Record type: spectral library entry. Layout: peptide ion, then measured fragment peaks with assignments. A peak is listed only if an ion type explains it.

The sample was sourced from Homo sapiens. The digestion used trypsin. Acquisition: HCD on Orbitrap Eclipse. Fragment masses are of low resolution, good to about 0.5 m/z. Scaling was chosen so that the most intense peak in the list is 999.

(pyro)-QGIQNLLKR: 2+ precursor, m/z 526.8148
- 86.07 | 355 "Imm-L/I"
- 141.03 | 210 "a2+"
- 169.15 | 465 "b2+"
- 175.03 | 171 "y1+"
- 282.16 | 151 "b3+"
- 410.23 | 165 "b4+"
- 643.37 | 999 "y5+"
- 644.39 | 300 "y5+ isotope"
- 754.46 | 110 "y6-NH3+"
- 771.53 | 843 "y6+"
- 772.55 | 399 "y6+ isotope"
- 884.60 | 485 "y7+"
- 885.58 | 244 "y7+ isotope"
Certainty: almost certain, 98%